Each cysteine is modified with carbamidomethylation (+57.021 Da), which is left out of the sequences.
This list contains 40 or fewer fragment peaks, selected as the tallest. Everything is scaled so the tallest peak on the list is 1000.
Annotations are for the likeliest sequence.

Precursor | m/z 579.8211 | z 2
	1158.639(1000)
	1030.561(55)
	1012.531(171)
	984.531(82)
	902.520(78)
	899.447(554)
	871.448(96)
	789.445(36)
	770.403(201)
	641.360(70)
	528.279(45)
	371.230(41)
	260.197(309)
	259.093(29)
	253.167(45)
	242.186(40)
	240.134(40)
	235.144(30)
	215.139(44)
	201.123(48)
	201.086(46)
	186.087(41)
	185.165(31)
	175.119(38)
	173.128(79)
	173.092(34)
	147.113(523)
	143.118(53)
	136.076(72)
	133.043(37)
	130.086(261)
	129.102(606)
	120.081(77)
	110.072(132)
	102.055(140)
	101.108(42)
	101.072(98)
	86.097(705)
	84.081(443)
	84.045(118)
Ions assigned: 147.113 = y1 +K, 260.197 = y2 +L, 528.279 = b4, 641.360 = b5 +I, 770.403 = b6 +E, 899.447 = b7 +E, 1012.531 = b8 +L, 129.102 = y1-H2O, 130.086 = y1-NH3, 242.186 = y2-H2O, 371.230 = y3-H2O, 871.448 = y7-H2O, 253.167 = b2-NH3, 984.531 = a8, 1158.639 = parent, 259.093 = EE internal, 84.045 = immonium E-H2O, 84.081 = immonium K-NH3, 86.097 = immonium L/I, 101.108 = immonium K, 102.055 = immonium E
Plausible peptides:
1. LREEIEELK: 99%
Calculated mass: 1157.6292 Da
Organism: Mus musculus
Neutral mass: 1157.628 Da

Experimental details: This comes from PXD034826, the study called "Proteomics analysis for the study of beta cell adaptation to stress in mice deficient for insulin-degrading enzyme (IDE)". The material is from Mus musculus. Experimental condition: strain: NOD; material: pancreatic islets. Digestion protease: trypsin. Mass spectrometer used: timsTOF. Fragment m/z values are singly charged equivalents where a charge could be assigned, and as recorded otherwise.